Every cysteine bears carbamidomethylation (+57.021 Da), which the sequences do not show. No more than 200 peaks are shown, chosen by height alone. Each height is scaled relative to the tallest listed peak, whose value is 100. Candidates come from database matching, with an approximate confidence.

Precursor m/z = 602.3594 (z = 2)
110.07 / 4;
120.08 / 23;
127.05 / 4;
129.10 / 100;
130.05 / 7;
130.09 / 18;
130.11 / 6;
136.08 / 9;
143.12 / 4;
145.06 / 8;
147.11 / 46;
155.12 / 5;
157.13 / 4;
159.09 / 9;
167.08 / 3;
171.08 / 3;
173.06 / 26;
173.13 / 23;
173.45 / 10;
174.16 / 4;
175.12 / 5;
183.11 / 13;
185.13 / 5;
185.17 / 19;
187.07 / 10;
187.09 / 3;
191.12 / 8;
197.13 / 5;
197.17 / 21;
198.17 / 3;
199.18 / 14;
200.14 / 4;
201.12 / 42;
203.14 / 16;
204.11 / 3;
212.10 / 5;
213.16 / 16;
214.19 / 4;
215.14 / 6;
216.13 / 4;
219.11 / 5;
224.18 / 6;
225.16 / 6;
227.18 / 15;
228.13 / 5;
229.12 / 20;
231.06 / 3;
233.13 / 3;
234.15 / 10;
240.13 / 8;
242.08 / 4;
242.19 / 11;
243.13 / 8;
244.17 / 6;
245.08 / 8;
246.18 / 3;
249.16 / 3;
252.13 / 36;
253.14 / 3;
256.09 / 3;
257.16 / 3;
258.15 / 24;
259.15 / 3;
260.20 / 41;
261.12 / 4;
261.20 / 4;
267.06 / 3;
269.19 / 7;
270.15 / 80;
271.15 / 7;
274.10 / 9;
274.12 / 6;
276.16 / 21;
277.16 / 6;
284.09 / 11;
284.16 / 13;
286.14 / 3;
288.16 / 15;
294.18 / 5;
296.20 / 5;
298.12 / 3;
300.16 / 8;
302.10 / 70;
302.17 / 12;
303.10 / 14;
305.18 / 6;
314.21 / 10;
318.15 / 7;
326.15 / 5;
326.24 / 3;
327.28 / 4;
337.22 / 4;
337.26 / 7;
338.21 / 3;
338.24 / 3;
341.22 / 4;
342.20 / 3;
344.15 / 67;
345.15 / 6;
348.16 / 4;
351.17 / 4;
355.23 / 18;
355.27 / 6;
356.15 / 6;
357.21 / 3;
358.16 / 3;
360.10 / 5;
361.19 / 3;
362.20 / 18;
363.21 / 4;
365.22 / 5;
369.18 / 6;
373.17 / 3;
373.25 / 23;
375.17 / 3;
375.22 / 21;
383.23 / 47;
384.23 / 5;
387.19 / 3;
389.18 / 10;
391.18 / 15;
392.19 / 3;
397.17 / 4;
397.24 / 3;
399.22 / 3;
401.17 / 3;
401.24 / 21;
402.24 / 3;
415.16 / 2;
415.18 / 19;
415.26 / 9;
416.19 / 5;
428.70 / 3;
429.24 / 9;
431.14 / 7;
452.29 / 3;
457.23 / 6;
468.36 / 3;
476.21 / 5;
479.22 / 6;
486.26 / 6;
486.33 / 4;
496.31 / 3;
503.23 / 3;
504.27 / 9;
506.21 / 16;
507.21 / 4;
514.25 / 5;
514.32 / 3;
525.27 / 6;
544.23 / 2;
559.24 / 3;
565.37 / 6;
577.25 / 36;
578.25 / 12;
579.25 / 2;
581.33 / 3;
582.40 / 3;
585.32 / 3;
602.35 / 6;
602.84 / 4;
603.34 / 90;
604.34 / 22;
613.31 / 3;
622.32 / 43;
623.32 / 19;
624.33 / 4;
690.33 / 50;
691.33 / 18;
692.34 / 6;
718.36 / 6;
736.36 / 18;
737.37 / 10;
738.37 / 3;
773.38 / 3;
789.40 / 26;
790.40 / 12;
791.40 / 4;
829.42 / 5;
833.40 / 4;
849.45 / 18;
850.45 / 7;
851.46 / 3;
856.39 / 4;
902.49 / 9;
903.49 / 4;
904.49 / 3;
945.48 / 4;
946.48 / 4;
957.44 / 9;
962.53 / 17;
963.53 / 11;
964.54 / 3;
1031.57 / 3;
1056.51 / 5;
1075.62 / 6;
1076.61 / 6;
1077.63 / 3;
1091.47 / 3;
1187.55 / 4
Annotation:
* 129.10 = y1-18
* 130.09 = y1-17
* 130.11 = y1-18 iso1
* 136.08 = Y immonium
* 147.11 = y1
* 214.19 = a2
* 216.13 = y2-18
* 224.18 = b2-18
* 225.16 = b2-17
* 234.15 = y2
* 242.19 = b2
* 288.16 = y3-17
* 305.18 = y3
* 327.28 = a3
* 337.26 = b3-18
* 338.24 = b3-17
* 355.27 = b3
* 362.20 = y4
* 363.21 = y4 iso1
* 468.36 = b4
* 525.27 = y5
* 565.37 = b5-17
* 582.40 = b5
* 622.32 = y6
* 623.32 = y6 iso1
* 624.33 = y6 iso2
* 736.36 = y7
* 737.37 = y7 iso1
* 738.37 = y7 iso2
* 849.45 = y8
* 850.45 = y8 iso1
* 851.46 = y8 iso2
* 962.53 = y9
* 963.53 = y9 iso1
* 964.54 = y9 iso2
* 1075.62 = y10
* 1076.61 = y10 iso1
Candidate peptides:
1. KLILNPYGASK [very strong, 99%]
PTMs: none | Monoisotopic mass: 1202.7023 Da | Mass error: +1.6 ppm | Intensity explained: 22% | Backbone bonds with an ion: 10 of 10 | Protein match: Heptosyltransferase (HMPREF0397_0426, D5RB41) | Organism: Fusobacterium nucleatum

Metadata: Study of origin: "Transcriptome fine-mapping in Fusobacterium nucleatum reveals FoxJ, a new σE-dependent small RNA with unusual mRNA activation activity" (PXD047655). The sample under study is from Fusobacterium nucleatum subsp. nucleatum ATCC 23726. Sample conditions: strain: ATCC 23726; material: cells; genome: NZ_CP028109.1. Proteins were digested with trypsin. Spectra were recorded on Orbitrap Fusion using HCD fragmentation.